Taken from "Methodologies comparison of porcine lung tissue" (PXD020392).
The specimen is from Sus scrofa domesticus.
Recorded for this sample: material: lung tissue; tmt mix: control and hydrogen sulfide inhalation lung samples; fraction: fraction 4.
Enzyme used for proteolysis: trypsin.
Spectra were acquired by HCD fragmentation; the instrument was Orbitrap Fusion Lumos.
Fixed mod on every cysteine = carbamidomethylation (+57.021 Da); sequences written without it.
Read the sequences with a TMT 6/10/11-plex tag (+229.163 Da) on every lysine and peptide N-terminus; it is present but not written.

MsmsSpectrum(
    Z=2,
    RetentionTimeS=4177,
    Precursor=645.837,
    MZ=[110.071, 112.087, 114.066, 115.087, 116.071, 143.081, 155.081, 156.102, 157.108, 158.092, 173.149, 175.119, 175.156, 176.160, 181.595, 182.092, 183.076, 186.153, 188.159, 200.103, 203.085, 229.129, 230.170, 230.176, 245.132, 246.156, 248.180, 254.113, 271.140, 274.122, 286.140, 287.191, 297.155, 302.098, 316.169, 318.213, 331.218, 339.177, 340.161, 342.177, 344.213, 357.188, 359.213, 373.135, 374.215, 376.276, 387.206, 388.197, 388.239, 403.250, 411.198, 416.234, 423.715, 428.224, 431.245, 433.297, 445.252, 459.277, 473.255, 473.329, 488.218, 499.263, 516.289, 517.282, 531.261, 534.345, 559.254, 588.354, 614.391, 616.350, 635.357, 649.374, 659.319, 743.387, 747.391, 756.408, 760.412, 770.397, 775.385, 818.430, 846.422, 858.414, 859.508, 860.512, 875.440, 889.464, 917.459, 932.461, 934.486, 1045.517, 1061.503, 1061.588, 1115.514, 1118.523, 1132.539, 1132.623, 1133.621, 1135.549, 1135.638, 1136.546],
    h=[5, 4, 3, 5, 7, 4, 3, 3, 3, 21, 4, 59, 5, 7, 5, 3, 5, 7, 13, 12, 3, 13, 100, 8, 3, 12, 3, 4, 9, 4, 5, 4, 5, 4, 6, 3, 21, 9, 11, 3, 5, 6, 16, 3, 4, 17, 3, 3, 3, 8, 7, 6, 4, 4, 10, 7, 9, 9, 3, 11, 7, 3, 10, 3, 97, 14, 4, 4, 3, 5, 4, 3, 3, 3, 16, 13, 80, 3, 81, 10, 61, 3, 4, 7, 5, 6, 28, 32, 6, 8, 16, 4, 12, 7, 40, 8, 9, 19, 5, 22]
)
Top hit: EGDLMAAQAR
Assignment confidence: high, 99%
Other contenders: -
Mods: only the fixed ones
Chemical formula: C50[13C]4H92N15[15N]O18S
Calculated mass: 1289.6601 Da
Cleavages seen: 8 of 9
Fragment matches:
* 175.119 = y1+ +R
* 246.156 = y2+ +A
* 374.215 = y3+ +Q
* 445.252 = y4+ +A
* 516.289 = y5+ +A
* 760.412 = y7+ +LM
* 875.440 = y8+ +D
* 932.461 = y9+ +G
* 359.213 = b1+ +E
* 416.234 = b2+ +G
* 531.261 = b3+ +D
* 775.385 = b5+ +LM
* 846.422 = b6+ +A
* 917.459 = b7+ +A
* 1045.517 = b8+ +Q
* 157.108 = y1-H2O+
* 158.092 = y1-NH3+
* 229.129 = y2-NH3+
* 357.188 = y3-NH3+
* 428.224 = y4-NH3+
* 499.263 = y5-NH3+
* 743.387 = y7-NH3+
* 858.414 = y8-NH3+
* 331.218 = a1+
* 388.239 = a2+
* 747.391 = a5+
* 818.430 = a6+
* 889.464 = a7+
* 115.087 = int(AA-CO)
* 143.081 = int(AA)
* 200.103 = int(AQ)
* 203.085 = int(MA)
* 245.132 = int(LM)
* 271.140 = int(AAQ)
* 274.122 = int(MAA)
* 286.140 = int(GDL)
* 316.169 = int(LMA)
* 342.177 = int(AAQA)
* 387.206 = int(LMAA)
* 112.087 = immonium R-NH3
* 230.170 = tag ion